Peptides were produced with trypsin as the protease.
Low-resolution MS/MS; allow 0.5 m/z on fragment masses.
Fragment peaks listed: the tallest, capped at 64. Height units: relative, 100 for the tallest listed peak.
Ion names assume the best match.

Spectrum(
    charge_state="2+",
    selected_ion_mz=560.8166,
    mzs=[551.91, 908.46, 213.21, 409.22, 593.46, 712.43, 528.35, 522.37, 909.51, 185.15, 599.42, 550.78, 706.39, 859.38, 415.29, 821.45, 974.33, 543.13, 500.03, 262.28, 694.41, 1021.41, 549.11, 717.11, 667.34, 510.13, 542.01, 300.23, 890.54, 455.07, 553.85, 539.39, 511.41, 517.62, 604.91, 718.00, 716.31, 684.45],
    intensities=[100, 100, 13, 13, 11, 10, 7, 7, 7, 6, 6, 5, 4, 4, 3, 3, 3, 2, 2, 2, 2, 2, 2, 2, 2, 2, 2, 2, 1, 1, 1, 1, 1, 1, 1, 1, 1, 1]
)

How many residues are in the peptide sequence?
The peptide is 10 residues long.

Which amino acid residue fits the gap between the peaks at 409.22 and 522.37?
The interval measures 113.15 and matches leucine or isoleucine (L/I), residue mass 113.08.

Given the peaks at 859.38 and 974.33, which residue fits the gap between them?
The match is aspartate (D): gap 114.95, residue mass 115.03.

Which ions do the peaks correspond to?
- y2 +DK, 262.28
- y3 +F, 409.22
- y4 +I, 522.37
- y5 +A, 593.46
- y6 +I, 706.39
- y7 +D, 821.45
- y8 +S, 908.46
- y9 +L, 1021.41
- b2 +VL, 213.21
- b4 +SD, 415.29
- b5 +I, 528.35
- b6 +A, 599.42
- b7 +I, 712.43
- b8 +F, 859.38
- b9 +D, 974.33
- b7-H2O, 694.41
- a2, 185.15
- precursor-H2O^2+, 551.91
- y8 isotope, 909.51

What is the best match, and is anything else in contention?
VLSDIAIFDK - confident, 99%